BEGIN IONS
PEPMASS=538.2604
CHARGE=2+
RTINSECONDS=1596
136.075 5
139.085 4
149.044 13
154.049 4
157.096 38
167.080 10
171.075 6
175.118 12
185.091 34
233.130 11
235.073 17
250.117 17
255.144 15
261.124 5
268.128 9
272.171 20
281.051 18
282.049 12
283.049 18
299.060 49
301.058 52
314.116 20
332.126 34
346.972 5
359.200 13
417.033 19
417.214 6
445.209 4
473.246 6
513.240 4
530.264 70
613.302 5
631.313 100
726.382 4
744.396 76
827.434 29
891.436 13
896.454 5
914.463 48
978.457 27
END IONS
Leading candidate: PSM[Oxidation]LTGNSPR
Conf.: very high, 99%
Modified residues: oxidation on M3
Molecular formula: C43H74N14O16S
Precursor mass error: -6.1 ppm
Share of listed intensity explained: 73%
Bond coverage: 9 of 9
Source protein: Spermatogenesis-associated serine-rich protein 1 (SPATS1, Q496A3)
Residues: 3-12
Organism: Homo sapiens
Marked peaks:
631.313 y(6)
744.396 y(7)
530.264 y(5)
914.463 y(9)-CH4SO
157.096 a(2)
332.126 b(3)
185.091 b(2)
827.434 y(8)-CH4SO
978.457 y(9)
272.171 y(2)
314.116 b(3)-H2O
235.073 SM[Oxidation] internal
255.144 y(2)-NH3
359.200 y(3)
891.436 y(8)
175.118 y(1)
233.130 M[Oxidation]L-CO internal
167.080 b(2)-H2O
268.128 b(3)-CH4SO
473.246 y(4)
417.214 a(4)
613.302 y(6)-H2O
261.124 M[Oxidation]L internal
726.382 y(7)-H2O
513.240 y(5)-NH3
445.209 b(4)

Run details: This sample is of Homo sapiens origin. Fragmentation = HCD.